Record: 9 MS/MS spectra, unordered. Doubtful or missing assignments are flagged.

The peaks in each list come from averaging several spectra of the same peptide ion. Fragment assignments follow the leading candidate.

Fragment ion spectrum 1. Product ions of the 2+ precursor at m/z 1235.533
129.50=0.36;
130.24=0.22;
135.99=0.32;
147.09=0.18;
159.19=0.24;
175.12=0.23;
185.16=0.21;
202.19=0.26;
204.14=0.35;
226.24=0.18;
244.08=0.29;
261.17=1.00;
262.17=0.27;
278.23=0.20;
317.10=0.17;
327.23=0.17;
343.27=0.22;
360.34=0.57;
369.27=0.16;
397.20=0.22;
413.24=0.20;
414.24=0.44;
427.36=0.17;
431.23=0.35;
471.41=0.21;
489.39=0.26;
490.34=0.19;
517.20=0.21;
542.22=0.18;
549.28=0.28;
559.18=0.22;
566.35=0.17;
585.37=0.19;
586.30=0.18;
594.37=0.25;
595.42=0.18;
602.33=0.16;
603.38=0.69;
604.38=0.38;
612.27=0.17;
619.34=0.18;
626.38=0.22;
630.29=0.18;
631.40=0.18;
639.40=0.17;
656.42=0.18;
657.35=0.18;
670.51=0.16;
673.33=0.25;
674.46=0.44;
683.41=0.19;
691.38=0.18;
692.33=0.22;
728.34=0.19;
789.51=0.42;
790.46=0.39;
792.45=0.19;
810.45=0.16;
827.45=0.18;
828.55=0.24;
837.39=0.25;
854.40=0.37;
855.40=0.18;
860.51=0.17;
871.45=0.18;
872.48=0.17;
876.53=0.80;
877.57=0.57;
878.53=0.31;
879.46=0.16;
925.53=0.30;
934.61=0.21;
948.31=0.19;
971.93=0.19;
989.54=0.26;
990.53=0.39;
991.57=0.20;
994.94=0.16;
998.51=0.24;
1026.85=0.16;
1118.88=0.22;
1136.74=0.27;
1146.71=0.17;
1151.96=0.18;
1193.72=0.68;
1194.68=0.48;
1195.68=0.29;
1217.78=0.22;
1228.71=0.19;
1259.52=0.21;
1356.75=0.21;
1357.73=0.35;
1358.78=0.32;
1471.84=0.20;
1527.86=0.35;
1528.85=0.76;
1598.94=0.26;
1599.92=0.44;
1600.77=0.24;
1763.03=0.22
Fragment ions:
y3: 261.17
y8: 876.53
y14: 1528.85
y6: 603.38
y11: 1193.72
y4: 360.34
y8 isotope: 877.57
y11 isotope: 1194.68
b4-NH3: 414.24
y15: 1599.92
y7: 789.51
b7-NH3: 854.40
y2: 204.14
b4: 431.23
immonium Y: 135.99
b8-NH3: 925.53
y10: 1136.74
b2: 202.19
y9: 989.54
y5: 489.39
b5: 594.37
y15 isotope: 1600.77
immonium W: 159.19
y16: 1763.03
y1-NH3: 130.24
y4-NH3: 343.27
y12: 1356.75
b11-H2O: 1259.52
b2-NH3: 185.16
y13: 1471.84
b4-H2O: 413.24
y6-H2O: 585.37
y1: 147.09
b7: 871.45
b6-NH3: 691.38
b7-NH3 isotope: 855.40
a5: 566.35
Likeliest peptide: NSNDYNYAGN(+0.98)YGFLSWNEVGGK - 55%; NSNDYN(+0.98)YAGNYGFLSWNEVGGK - 25%; NSNDYNYAGNYGFLSWN(+0.98)EVGGK - 10%

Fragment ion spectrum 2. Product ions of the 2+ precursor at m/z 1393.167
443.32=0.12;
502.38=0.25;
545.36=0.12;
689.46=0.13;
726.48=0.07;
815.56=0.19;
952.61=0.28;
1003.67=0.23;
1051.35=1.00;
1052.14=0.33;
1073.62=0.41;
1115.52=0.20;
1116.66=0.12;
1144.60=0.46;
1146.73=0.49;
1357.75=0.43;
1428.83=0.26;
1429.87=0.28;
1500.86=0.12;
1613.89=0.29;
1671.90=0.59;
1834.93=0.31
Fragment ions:
y24²⁺: 1051.35
y12: 1144.60
y15: 1357.75
y11: 1073.62
y19: 1613.89
y16 isotope: 1429.87
b10: 952.61
y16: 1428.83
y4: 502.38
b11: 1115.52
b11 isotope: 1116.66
Likeliest peptide: NEVGLGDPGLYGGGAAAAAAATAAAGEEEPK - 90%
Elemental formula: C118H185N33O45 | Intensity explained: 60%

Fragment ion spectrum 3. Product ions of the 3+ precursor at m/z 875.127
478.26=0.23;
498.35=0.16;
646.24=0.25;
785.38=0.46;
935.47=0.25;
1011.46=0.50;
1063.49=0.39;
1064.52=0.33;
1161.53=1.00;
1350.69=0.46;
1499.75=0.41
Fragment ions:
y21-H2O²⁺: 1161.53
b10: 1011.46
b13: 1350.69
y13: 1499.75
y9: 1063.49
y9 isotope: 1064.52
b7: 646.24
y4: 478.26
Likeliest peptide: LIGSGAFLHDLPELPELDDLFSPK - 90%
Elemental formula: C122H187N27O37 | Intensity explained: 80%

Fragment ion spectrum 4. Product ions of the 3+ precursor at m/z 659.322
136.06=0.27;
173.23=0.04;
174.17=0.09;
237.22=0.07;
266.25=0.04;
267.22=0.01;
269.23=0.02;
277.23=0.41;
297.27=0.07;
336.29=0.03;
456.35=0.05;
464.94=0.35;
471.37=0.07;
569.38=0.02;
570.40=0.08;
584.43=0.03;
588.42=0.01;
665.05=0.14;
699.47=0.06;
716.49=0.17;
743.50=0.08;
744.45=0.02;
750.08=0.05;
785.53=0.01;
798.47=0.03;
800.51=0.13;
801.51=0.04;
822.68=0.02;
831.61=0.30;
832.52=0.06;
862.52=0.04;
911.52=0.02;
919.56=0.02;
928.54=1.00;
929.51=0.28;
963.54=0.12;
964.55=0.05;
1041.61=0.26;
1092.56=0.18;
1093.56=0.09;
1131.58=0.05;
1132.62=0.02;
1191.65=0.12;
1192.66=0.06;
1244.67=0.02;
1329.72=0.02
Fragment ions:
y15²⁺: 831.61
immonium Y: 136.06
y10: 1092.56
y12²⁺: 665.05
y8: 800.51
y11: 1191.65
y9: 963.54
a2: 174.17
y10 isotope: 1093.56
y7: 743.50
b3-H2O: 297.27
y11 isotope: 1192.66
y9 isotope: 964.55
y14²⁺: 750.08
y5²⁺: 266.25
y8 isotope: 801.51
b15-H2O²⁺: 798.47
y7 isotope: 744.45
b7: 785.53
Likeliest peptide: NSIYAVHVEYGPDPASTR - 99%
Elemental formula: C87H130N24O29 | Intensity explained: 37%

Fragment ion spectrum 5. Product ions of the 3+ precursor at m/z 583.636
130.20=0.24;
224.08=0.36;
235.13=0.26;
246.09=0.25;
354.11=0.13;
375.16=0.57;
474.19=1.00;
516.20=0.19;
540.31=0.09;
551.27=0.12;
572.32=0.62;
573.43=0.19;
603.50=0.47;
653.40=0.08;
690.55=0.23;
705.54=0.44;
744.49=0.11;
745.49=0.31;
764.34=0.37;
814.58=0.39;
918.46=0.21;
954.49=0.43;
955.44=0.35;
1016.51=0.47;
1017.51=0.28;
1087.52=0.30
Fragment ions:
y5: 572.32
y9: 1016.51
y13²⁺: 705.54
y7: 814.58
b15²⁺: 745.49
y10: 1087.52
y9 isotope: 1017.51
y5 isotope: 573.43
Likeliest peptide: NGPAANHASDELAQILK - 90%
Elemental formula: C74H121N23O26 | Intensity explained: 35%

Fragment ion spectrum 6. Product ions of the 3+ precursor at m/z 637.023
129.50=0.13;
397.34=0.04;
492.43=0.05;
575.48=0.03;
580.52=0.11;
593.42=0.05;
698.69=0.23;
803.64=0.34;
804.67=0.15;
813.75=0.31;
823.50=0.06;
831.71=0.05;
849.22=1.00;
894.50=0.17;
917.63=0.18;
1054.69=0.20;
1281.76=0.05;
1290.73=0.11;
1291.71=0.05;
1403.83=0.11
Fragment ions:
y16²⁺: 849.22
y7: 803.64
y15²⁺: 813.75
y13²⁺: 698.69
y9: 1054.69
y8: 917.63
y7 isotope: 804.67
b13: 1290.73
y12: 1281.76
b13 isotope: 1291.71
y10-H2O²⁺: 575.48
Likeliest peptide: LVATENGGLHNPSVLLFK - 90%
Elemental formula: C87H141N23O25 | Intensity explained: 78%

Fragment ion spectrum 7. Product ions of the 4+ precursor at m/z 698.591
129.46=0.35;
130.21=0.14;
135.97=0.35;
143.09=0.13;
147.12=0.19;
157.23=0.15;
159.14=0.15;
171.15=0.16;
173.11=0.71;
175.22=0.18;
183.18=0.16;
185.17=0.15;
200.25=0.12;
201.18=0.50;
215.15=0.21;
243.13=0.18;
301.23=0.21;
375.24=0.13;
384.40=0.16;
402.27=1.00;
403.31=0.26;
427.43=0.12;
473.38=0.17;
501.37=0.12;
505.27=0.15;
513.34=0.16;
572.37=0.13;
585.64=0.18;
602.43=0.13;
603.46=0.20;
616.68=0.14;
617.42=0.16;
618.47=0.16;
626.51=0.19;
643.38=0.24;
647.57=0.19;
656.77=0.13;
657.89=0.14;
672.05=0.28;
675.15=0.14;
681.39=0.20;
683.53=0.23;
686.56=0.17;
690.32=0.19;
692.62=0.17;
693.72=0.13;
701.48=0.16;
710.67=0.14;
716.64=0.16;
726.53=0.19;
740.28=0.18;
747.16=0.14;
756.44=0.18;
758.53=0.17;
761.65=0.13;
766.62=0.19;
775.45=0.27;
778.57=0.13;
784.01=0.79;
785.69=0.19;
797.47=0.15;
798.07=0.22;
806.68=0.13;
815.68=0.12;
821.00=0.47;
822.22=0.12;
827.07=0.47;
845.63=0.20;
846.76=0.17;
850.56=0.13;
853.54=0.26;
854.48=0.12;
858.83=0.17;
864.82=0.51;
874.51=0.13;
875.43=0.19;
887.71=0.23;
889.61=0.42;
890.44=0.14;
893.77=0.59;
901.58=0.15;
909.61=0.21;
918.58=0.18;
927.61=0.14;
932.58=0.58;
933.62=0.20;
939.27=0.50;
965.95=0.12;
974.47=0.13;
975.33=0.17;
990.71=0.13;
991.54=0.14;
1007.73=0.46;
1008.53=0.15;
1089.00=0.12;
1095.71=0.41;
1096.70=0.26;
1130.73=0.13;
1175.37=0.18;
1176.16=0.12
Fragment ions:
y4: 402.27
y21³⁺: 784.01
a2: 173.11
y24³⁺: 893.77
y9: 932.58
y23³⁺: 864.82
b2: 201.18
y17²⁺: 939.27
y22³⁺: 827.07
y18²⁺: 1007.73
y16²⁺: 889.61
y10: 1095.71
immonium Y: 135.97
y14²⁺: 775.45
y4 isotope: 403.31
y10 isotope: 1096.70
y6: 643.38
y9 isotope: 933.62
y8: 845.63
y1: 147.12
y21²⁺: 1175.37
b12²⁺: 686.56
y7: 758.53
b2-H2O: 183.18
y5-NH3: 513.34
y19²⁺: 1089.00
Likeliest peptide: LSLETAYHVLDESTHYSSDLQPSAK - 99%
Elemental formula: C122H187N31O44 | Intensity explained: 44%

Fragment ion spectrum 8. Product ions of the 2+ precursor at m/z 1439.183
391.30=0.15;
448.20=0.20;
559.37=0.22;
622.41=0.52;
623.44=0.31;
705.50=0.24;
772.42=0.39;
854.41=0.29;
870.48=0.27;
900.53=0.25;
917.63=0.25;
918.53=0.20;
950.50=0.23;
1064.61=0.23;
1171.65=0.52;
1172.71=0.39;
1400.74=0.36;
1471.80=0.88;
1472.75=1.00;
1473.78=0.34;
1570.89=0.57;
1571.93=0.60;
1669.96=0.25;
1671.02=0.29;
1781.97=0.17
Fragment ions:
y13 isotope: 1472.75
y13: 1471.80
y14 isotope: 1571.93
y14: 1570.89
y10: 1171.65
y5: 622.41
y10 isotope: 1172.71
b7-NH3: 772.42
y12: 1400.74
y15 isotope: 1671.02
y7: 870.48
b8-NH3: 900.53
y15: 1669.96
b8: 917.63
y6-H2O: 705.50
Likeliest peptide: LIDNFDAQYQVVANDGDEFTFLTNK - 90%
Elemental formula: C129H189N31O44 | Intensity explained: 74%

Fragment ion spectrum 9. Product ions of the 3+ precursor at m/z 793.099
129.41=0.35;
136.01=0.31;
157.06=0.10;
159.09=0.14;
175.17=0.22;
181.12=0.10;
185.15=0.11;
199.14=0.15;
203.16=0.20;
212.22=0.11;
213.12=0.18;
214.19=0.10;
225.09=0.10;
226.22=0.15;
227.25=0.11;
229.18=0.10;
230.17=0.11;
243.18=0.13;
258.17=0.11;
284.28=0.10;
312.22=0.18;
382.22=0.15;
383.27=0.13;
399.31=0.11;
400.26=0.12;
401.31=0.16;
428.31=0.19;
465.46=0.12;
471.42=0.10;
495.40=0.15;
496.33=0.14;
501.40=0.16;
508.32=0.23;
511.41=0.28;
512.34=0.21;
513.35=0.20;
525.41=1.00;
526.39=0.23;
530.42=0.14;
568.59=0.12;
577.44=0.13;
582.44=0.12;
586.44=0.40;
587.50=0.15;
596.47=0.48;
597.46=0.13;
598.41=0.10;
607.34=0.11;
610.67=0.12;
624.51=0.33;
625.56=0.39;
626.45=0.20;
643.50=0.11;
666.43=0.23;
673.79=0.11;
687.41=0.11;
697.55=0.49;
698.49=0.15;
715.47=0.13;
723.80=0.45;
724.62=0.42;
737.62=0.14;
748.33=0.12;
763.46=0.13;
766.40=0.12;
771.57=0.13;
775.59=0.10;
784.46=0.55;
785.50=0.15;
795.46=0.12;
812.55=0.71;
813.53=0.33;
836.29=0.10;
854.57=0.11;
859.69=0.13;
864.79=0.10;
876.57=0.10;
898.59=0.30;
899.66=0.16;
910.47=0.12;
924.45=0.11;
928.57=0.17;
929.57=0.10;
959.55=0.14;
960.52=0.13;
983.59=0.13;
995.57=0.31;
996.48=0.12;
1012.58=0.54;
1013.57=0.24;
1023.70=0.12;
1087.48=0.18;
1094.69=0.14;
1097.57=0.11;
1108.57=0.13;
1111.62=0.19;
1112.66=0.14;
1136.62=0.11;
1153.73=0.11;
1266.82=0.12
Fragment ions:
y5: 525.41
y8: 784.46
y10: 1012.58
y7: 697.55
y6: 596.47
y10-NH3: 995.57
y9: 898.59
y10 isotope: 1013.57
y5 isotope: 526.39
y1: 175.17
y11: 1111.62
y4: 428.31
b3-H2O: 312.22
y9 isotope: 899.66
y8 isotope: 785.50
y7 isotope: 698.49
y11 isotope: 1112.66
b5: 530.42
y6 isotope: 597.46
b2: 243.18
b11²⁺: 577.44
b7: 771.57
b9: 983.59
y10-NH3 isotope: 996.48
b12: 1266.82
b4-NH3: 400.26
b11-H2O²⁺: 568.59
b6: 643.50
b11: 1153.73
Likeliest peptide: QNSSLIKPDVALVNNSTAPPGVR - 99%
Elemental formula: C102H173N31O34 | Intensity explained: 37%

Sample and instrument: This one is from Zea mays. Acquired with HCD fragmentation. Fragment tolerance: 0.5 m/z.